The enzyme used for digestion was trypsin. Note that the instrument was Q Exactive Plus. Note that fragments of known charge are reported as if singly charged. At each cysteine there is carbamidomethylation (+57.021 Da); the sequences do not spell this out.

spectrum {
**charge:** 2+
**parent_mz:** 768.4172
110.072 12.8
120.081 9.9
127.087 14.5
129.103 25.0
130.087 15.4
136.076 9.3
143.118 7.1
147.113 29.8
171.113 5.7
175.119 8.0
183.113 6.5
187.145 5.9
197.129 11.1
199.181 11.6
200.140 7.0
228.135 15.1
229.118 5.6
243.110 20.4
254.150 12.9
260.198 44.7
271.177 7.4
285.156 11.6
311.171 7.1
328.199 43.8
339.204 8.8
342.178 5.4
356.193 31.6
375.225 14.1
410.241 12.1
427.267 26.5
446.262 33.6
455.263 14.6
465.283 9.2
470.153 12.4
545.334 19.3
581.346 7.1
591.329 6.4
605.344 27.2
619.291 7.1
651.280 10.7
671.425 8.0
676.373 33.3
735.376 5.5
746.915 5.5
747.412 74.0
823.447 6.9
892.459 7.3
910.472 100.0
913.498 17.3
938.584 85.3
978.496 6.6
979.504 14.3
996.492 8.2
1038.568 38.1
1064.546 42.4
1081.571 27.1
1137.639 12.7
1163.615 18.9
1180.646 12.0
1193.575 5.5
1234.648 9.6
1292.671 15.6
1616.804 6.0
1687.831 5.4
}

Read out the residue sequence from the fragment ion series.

The precursor at m/z 768.4172 with charge 2+ has a neutral mass of 1534.820 Da.

y series from the C-terminal end, starting value H2O + H+ (19.018):
y1 147.113: +128.095 = K
y2 260.198: +113.085 = L/I
y3 375.225: +115.027 = D
y4 446.262: +71.037 = A
y5 545.334: +99.072 = V
y6 676.373: +131.039 = M
y7 747.412: +71.039 = A
y8 910.472: +163.060 = Y
y9 1081.571: +171.099 = K(+43.01)
y10 1180.646: +99.075 = V
Whole peptide (MH+) minus the last y ion: 355.18 = residues not identified by this step

b series | from N-terminus | start H+ (1.007):
b(n) 228.135: +227.128 = a gap (could be A + R, or L/I + N, or Q + V, in either order)
b(n) 285.156: +57.021 = G
b(n) 356.193: +71.037 = A
b(n) 455.263: +99.070 = V

That gives [227.128 Da]GAVK(+43.01)YAMVADLK; these steps do not settle the rest. I and L are not distinguished.

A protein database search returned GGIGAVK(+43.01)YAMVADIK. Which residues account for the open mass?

GGI accounts for the 227.128 gap (calc. 227.127).
Total: 1534.818 Da calculated, 1534.820 Da from the precursor.

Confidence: 0.90
Annotated peaks: 147.113 = y1, 260.198 = y2, 375.225 = y3, 446.262 = y4, 545.334 = y5, 676.373 = y6, 747.412 = y7, 910.472 = y8, 1081.571 = y9, 1180.646 = y10, 228.135 = b3, 285.156 = b4, 356.193 = b5, 455.263 = b6, 129.103 = y1-H2O, 130.087 = y1-NH3, 892.459 = y8-H2O, 1064.546 = y9-NH3, 1163.615 = y10-NH3, 1234.648 = y11-NH3, 200.140 = a3, 328.199 = a5, 427.267 = a6, 143.118 = GI-CO internal, 171.113 = GI internal, 229.118 = DI internal, 271.177 = VK(+43.01) internal, 136.076 = imm Y